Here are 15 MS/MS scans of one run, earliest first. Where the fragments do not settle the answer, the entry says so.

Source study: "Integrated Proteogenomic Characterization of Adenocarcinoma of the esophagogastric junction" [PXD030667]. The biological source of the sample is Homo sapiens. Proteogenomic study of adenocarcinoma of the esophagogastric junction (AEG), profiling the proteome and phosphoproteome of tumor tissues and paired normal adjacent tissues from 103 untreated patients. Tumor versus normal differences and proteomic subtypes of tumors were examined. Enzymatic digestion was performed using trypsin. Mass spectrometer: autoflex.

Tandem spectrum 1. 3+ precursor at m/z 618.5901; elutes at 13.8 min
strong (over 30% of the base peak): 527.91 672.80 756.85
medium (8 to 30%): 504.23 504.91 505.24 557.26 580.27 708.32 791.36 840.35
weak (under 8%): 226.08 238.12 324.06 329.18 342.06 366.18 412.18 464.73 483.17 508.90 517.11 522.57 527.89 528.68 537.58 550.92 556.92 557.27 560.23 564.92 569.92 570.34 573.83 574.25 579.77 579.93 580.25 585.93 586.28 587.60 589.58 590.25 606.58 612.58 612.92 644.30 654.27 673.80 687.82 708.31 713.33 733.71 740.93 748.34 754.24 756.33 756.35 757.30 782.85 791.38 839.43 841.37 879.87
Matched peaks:
ion	m/z
y8^2+	464.73
y10^2+	579.77
y11^2+	644.30
y12^2+	672.80
y13^2+	708.32
y14^2+	756.85
y14^3+	504.91
y15^2+	840.35
y16^3+	589.58
b3	342.06
y14-17^2+	748.34
y15-98^2+	791.36
b3-18	324.06
b5-98	412.18
parent-98^3+	585.93
parent-18^3+	612.58
parent-17^3+	612.92
y14^3+ M+1	505.24
Putative peptide: SSS[+79.9663]PAGETEGDREPQAR
ID confidence: fairly confident, 90%
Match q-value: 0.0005
Source protein: Death-inducer obliterator 1 (DIDO1, Q9BTC0)
Protein's organism: Homo sapiens

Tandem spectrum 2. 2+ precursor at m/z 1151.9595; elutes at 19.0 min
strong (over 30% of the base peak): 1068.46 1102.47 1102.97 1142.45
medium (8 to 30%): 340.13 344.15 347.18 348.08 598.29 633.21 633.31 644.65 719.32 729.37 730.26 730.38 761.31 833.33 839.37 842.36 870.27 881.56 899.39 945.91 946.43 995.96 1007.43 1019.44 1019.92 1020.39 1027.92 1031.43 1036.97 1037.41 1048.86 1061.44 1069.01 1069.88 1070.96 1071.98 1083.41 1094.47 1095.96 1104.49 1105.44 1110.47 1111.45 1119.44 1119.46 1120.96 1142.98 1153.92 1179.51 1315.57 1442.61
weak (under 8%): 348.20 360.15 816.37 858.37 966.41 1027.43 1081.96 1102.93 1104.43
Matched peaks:
ion	m/z
y6	719.32
y12	1315.57
y18^2+	945.91
y19^2+	1019.44
b8-18	870.27
b20-17^2+	1069.88
parent-98^2+	1102.47
parent-64^2+	1119.46
parent-18^2+	1142.45
parent-98^2+ M+1	1102.97
Putative peptide: S[+79.9663]PM[+15.9949]STNSSVHTGSDVEQDAEK via the M+1 peak
ID confidence: tentative, 50%
Lower-ranked matches: S[+79.9663]PM[+15.9949]STN[+0.9840]SSVHTGSDVEQDAEK, doubtful, 10%
Deamidation and a 13C precursor both add about 1 Da.

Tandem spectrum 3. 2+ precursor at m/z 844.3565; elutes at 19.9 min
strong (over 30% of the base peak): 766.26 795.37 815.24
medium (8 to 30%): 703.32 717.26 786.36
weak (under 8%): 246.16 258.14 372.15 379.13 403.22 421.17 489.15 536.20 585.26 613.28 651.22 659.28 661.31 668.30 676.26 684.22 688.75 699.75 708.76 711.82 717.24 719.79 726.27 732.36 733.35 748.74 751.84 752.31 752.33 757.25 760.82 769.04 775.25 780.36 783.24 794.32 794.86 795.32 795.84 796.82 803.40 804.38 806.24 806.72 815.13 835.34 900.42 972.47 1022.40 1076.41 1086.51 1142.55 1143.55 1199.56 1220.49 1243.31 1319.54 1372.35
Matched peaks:
ion	m/z
y3	403.22
y5	661.31
y6	732.36
y7	803.40
y12	1142.55
y13	1199.56
y15^2+	752.31
y16^2+	795.84
b4	489.15
b8	717.24
y7-17	786.36
y15-98^2+	703.32
parent-98^2+	795.37
parent-18^2+	835.34
y12 M+1	1143.55
Putative peptide: PSS[+79.9663]HGGGGPAAAEEEVR
ID confidence: fairly confident, 95%
Source protein: Diacylglycerol O-acyltransferase 1 (DGAT1, O75907)
Protein's organism: Homo sapiens

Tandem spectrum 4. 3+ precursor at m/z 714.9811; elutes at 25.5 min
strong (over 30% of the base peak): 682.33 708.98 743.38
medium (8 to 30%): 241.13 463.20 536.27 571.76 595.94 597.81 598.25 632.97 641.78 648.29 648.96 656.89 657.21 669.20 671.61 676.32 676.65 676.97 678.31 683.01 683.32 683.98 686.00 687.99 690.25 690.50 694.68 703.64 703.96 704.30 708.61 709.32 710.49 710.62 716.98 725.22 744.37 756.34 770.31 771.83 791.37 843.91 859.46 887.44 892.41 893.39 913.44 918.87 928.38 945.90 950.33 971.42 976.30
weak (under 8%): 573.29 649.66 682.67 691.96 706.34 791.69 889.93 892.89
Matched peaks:
ion	m/z
y9	859.46
y12^2+	597.81
y15^2+	743.38
y17^2+	892.41
y19^2+	971.42
b15^2+	770.31
parent-98^3+	682.33
parent-18^3+	708.98
parent-17^3+	709.32
Putative peptide: NSASMS[+79.9663]PGHPTHLAAAASAER
ID confidence: doubtful, 30%
Lower-ranked matches: NSAS[+79.9663]MSPGHPTHLAAAASAER, doubtful, 5%
The doubt is over which residue is modified.

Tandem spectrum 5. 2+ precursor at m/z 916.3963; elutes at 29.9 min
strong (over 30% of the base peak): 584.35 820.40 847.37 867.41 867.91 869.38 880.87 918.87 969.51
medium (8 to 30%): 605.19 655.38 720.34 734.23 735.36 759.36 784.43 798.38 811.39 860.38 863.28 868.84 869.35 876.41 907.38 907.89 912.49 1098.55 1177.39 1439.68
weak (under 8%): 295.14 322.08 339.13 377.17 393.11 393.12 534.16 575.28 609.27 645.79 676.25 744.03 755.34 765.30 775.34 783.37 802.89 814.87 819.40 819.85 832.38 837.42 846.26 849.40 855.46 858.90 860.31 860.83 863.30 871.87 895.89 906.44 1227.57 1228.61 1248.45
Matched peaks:
ion	m/z
y6	584.35
y7	655.38
y8	784.43
y9	855.46
y10	912.49
y11	969.51
y12	1098.55
y13	1227.57
y15	1439.68
y15^2+	720.34
y18^2+	880.87
b4	393.12
b6	605.19
b7	734.23
b8	863.28
b12	1177.39
b13	1248.45
y17-98^2+	783.37
y18-18^2+	871.87
b4-98	295.14
b8-98	765.30
parent-98^2+	867.41
parent-18^2+	907.38
parent-17^2+	907.89
int PGS[+79.9663]PD	534.16
parent-98^2+ M+1	867.91
Putative peptide: APGS[+79.9663]PDEEGGAEAPAAGIR
ID confidence: confident, 99%
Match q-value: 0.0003
Source protein: Synemin (SYNM, O15061)
Protein's organism: Homo sapiens
Cleavage: one end was not made by the enzyme

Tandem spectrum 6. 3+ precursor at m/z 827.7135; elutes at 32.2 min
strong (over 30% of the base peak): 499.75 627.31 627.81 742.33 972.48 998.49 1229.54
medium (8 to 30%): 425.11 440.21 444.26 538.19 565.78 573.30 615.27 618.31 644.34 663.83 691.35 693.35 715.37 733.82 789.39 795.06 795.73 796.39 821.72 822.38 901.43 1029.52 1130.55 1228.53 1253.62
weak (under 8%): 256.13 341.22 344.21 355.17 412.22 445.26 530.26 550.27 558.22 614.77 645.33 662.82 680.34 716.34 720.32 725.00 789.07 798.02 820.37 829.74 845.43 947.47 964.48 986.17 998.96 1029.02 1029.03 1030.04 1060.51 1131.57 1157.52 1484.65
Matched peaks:
ion	m/z
y4	444.26
y5	573.30
y6	644.34
y7	715.37
y9	901.43
y10	998.49
y10^2+	499.75
y11^2+	550.27
y13	1253.62
y13^2+	627.31
y14^2+	662.82
y21^2+	972.48
y22^2+	1029.02
b4	425.11
b5	538.19
b13	1228.53
b13^2+	614.77
b16^2+	742.33
y13-18^2+	618.31
b5-98	440.21
b12-98^2+	530.26
b13-98	1130.55
b13-98^2+	565.78
b16-98^2+	693.35
parent-98^3+	795.06
parent-18^3+	821.72
int PGT	256.13
y13^2+ M+1	627.81
y22^2+ M+1	1029.52
Putative peptide: S[+79.9663]AGELPAAHTAAAPGTPGEAAETPAR
ID confidence: fairly confident, 90%
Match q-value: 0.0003
Source protein: SH2B adapter protein 3 (SH2B3, Q9UQQ2)
Protein's organism: Homo sapiens

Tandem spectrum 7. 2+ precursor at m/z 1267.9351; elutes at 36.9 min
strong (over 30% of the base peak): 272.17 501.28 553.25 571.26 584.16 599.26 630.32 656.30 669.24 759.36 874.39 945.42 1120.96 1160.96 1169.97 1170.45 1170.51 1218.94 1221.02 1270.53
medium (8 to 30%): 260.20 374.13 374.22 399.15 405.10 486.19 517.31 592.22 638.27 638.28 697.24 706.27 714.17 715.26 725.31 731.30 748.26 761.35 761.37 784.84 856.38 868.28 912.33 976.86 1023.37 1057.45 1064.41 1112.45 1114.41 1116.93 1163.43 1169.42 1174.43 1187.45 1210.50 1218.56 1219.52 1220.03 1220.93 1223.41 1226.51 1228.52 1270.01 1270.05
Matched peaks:
ion	m/z
y2	272.17
y4	501.28
y5	630.32
y6	759.36
y7	874.39
y8	945.42
b5	584.16
b6	697.24
y7-18	856.38
b6-98	599.26
a6	669.24
parent-98^2+	1218.94
Putative peptide: S[+79.9663]DVSDIGS[+79.9663]DNC[+57.0215]S[+79.9663]LADEEQTPR
ID confidence: tentative, 60%
Lower-ranked matches: SDVS[+79.9663]DIGS[+79.9663]DNC[+57.0215]S[+79.9663]LADEEQTPR, doubtful, 25%
The doubt is over which residue is modified.
Source protein: Brefeldin A-inhibited guanine nucleotide-exchange protein 3 (ARFGEF3, Q5TH69)
Protein's organism: Homo sapiens

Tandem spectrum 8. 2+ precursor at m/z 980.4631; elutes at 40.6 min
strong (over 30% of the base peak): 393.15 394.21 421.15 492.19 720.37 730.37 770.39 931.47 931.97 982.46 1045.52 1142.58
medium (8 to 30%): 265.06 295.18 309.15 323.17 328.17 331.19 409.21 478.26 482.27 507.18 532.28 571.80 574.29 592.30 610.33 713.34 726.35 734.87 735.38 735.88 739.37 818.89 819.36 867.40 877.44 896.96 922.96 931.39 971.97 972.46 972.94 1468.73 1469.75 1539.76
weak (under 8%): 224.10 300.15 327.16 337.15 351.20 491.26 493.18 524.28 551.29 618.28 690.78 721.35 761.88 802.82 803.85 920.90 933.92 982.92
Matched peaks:
ion	m/z
y7	730.37
y8	877.44
y10	1045.52
y11	1142.58
y11^2+	571.80
y14	1468.73
y14^2+	734.87
y15	1539.76
y15^2+	770.39
y18^2+	896.96
b2	265.06
b4	421.15
b5	492.19
y7-17	713.34
y14-17^2+	726.35
y15-17^2+	761.88
b3-98	224.10
b4-98	323.17
b5-98	394.21
b6-98	491.26
b8-98	720.37
a4	393.15
parent-98^2+	931.47
int PTQ-18	309.15
int PTQ	327.16
parent-98^2+ M+1	931.97
y14 M+1	1469.75
Putative peptide: S[+79.9663]PGVAPTQPPAFPTSNPSK
ID confidence: confident, 99%
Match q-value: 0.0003
Source protein: Synaptopodin-2 (SYNPO2, Q9UMS6)
Protein's organism: Homo sapiens
Cleavage: one end was not made by the enzyme

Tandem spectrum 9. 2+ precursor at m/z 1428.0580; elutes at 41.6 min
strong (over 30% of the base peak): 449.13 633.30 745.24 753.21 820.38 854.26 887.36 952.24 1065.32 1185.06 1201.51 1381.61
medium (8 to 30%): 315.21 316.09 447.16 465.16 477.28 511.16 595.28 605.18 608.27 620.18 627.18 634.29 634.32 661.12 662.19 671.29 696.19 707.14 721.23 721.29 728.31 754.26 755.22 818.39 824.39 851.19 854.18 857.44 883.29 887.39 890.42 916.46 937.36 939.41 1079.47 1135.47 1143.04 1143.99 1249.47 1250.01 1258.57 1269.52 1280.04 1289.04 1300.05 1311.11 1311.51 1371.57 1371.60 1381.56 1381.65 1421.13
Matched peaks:
ion	m/z
y5	707.14
y7	851.19
y8	952.24
y9	1065.32
b8	824.39
b9	939.41
y4-98	449.13
y6-98	696.19
y7-98	753.21
y8-98	854.26
b11-18	1079.47
Putative peptide: NPHTATTTN[+0.9840]GTSGTNGYLLTGSC[+57.0215]S[+79.9663]MDD via the M+1 peak
ID confidence: leaning, 75%
Lower-ranked matches: NPHTATTTNGTSGTN[+0.9840]GYLLTGSC[+57.0215]S[+79.9663]MDD via the M+1 peak, doubtful, 5%
Source protein: Ceramide synthase 6 (CERS6, Q6ZMG9)
Protein's organism: Homo sapiens

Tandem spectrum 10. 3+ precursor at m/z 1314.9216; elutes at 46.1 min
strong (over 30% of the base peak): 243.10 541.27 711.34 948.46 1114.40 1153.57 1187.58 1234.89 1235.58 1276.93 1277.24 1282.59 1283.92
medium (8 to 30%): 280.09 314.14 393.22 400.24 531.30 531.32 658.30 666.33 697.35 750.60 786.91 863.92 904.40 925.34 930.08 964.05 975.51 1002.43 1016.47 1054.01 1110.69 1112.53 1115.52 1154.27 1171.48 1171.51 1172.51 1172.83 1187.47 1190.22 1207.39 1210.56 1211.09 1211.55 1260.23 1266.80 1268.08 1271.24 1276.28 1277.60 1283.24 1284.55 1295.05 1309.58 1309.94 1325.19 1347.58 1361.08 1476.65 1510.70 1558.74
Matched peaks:
ion	m/z
y11	1187.58
y21^2+	1054.01
y24^2+	1210.56
y25^2+	1268.08
b2	243.10
b3	314.14
b5	541.27
b23^2+	1187.47
b7-98	711.34
b20-98^2+	1002.43
Putative peptide: NQALNS[+79.9663]TN[+0.9840]GELNADDPTAGHSNAPITAPAEVEVADETK
ID confidence: doubtful, 20%
Lower-ranked matches: NQALNS[+79.9663]TNGELN[+0.9840]ADDPTAGHSNAPITAPAEVEVADETK, doubtful, 15%

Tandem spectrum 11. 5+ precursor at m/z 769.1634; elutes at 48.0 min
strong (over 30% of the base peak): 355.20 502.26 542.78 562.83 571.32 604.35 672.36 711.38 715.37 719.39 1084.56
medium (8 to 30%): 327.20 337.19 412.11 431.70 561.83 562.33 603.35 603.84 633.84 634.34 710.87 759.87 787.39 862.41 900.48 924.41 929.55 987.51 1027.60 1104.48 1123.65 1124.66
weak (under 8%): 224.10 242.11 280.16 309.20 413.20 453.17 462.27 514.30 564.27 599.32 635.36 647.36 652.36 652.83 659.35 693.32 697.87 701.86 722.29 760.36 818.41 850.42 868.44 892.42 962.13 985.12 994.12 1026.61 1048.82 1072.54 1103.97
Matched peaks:
ion	m/z
y4	502.26
y7	715.37
y8	862.41
y8^2+	431.70
y10	1072.54
y15^2+	818.41
y25^3+	924.41
b9	787.39
b10	900.48
Putative peptide: NISAGSLGSLLGHHHGQGAES[+79.9663]DPHVTEPLM[+15.9949]GGVPETR via the M+1 peak
ID confidence: tentative, 45%
Lower-ranked matches: NISAGSLGSLLGHHHGQGAESDPHVT[+79.9663]EPLM[+15.9949]GGVPETR via the M+1 peak, doubtful, 10%
The doubt is over which residue is modified.

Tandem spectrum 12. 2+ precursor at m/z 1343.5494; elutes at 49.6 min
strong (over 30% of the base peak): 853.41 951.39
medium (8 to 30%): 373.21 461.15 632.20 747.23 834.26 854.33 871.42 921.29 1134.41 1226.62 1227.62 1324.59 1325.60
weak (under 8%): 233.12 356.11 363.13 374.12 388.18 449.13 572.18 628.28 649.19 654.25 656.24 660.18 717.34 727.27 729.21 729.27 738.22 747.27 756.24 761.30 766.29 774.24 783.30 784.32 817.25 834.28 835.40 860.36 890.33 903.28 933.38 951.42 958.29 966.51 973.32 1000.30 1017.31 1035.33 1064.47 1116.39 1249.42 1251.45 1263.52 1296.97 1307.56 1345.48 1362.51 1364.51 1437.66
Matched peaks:
ion	m/z
y3	373.21
y5	654.25
y6	783.30
y7	854.33
y8	951.39
y9	1064.47
y11	1324.59
y12	1437.66
b3	374.12
b5	632.20
b6	747.23
b7	834.26
b8	921.29
b9	1035.33
b10	1134.41
b11	1249.42
b12	1362.51
y8-98	853.41
y8-18	933.38
y9-98	966.51
y11-98	1226.62
y11-17	1307.56
b3-18	356.11
b6-18	729.21
b8-18	903.28
b9-18	1017.31
b10-18	1116.39
b12-17	1345.48
int SSNV	388.18
int EEDS	461.15
y11-98 M+1	1227.62
y11 M+1	1325.60
Putative peptide: EDEEEDSSNVDLPYIPAENS[+79.9663]PTR
ID confidence: confident, 98%
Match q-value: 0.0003
Source protein: ATP-dependent RNA helicase DDX42 (DDX42, Q86XP3)
Protein's organism: Homo sapiens
Cleavage: one end was not made by the enzyme

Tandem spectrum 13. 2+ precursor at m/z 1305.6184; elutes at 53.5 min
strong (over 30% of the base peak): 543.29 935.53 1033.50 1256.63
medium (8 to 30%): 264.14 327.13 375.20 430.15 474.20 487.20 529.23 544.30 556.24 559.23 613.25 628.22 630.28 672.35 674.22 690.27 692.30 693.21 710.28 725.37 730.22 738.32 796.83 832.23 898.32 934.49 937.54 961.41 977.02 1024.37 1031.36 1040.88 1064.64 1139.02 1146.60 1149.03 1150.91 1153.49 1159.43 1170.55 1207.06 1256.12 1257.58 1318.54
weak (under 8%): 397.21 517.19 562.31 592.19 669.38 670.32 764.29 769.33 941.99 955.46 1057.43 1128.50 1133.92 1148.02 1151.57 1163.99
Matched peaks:
ion	m/z
y3	375.20
y5	543.29
y6	710.28
y9	1033.50
b5	559.23
b6	630.28
y9-98	935.53
y19-98^2+	977.02
y21-17^2+	1139.02
b6-17	613.25
b10-17	1031.36
b13-17	1318.54
parent-98^2+	1256.12
parent-98^2+ M+1	1256.63
Putative peptide: SDIENADESSSSILKPLIS[+79.9663]PAAER via the M+1 peak
ID confidence: fairly confident, 90%
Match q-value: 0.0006
Source protein: Electrogenic sodium bicarbonate cotransporter 1 (SLC4A4, Q9Y6R1)
Protein's organism: Homo sapiens

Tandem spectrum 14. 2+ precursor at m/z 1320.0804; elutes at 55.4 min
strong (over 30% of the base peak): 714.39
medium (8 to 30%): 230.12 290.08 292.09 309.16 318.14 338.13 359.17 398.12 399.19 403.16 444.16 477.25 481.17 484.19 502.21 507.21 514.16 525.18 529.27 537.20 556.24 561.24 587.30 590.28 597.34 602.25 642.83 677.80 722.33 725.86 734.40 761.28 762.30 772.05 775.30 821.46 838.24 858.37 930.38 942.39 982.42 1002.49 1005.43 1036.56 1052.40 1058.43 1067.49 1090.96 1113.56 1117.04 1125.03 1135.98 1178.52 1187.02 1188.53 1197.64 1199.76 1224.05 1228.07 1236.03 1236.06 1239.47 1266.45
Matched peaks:
ion	m/z
y6	714.39
y11	1197.64
b5	502.21
y14-98^2+	725.86
b13-18	1239.47
Putative peptide: AVSEDVSNGSSGS[+79.9663]PSPGDTLPWNLGK via the M+1 peak
ID confidence: doubtful, 25%
Lower-ranked matches: AVSEDVSNGSSGSPS[+79.9663]PGDTLPWNLGK via the M+1 peak, doubtful, 20%
The doubt is over which residue is modified.

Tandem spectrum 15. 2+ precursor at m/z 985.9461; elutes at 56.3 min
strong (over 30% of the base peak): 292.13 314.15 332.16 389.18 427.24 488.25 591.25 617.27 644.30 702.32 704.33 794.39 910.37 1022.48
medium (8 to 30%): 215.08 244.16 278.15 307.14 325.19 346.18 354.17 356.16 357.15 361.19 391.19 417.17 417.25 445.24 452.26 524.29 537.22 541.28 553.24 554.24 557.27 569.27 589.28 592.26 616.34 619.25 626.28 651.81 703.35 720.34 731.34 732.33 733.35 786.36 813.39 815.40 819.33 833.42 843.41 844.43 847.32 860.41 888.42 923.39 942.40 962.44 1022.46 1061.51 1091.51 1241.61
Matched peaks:
ion	m/z
y2	292.13
y4	488.25
y8	910.37
b3	332.16
b4	445.24
b7	833.42
b9	1061.51
y5-98	557.27
y6-98	644.30
b3-18	314.15
b4-18	427.24
b5-18	524.29
b7-18	815.40
a4	417.25
int MTI	346.18
int PYQ	389.18
int PYQPM	617.27
int PASS[+79.9663]PV	619.25
Putative peptide: VMTIPYQPMPASS[+79.9663]PVIC[+57.0215]
ID confidence: fairly confident, 85%
Lower-ranked matches: VMTIPYQPMPAS[+79.9663]SPVIC[+57.0215], doubtful, 5%
The doubt is over which residue is modified.
Source protein: Poly(rC)-binding protein 1 (PCBP1, Q15365)
Protein's organism: Homo sapiens
Cleavage: one end was not made by the enzyme